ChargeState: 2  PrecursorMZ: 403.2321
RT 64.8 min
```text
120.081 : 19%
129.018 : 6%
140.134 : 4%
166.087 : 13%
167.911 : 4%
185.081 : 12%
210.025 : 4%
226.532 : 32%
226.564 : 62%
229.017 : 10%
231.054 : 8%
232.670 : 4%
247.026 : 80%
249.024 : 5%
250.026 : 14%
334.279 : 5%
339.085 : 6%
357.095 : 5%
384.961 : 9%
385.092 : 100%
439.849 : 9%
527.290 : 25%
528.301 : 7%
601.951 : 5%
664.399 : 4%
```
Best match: RGVVDLF (confidence 0.90)
Modified residues: none; Molecular formula: C37H60N10O10; Theoretical neutral mass: 804.4494 Da; Precursor error: +0.3 ppm; Explained intensity: 13%; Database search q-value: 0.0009; Observed mass: 804.450 Da
Assignments: 166.087 (y1 +F), 527.290 (b5), 120.081 (F immonium)

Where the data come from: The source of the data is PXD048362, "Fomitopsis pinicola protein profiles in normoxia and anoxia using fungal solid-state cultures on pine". This sample is of Fomitopsis pinicola origin. Digestion protease: trypsin. Data acquired on Orbitrap Exploris 480.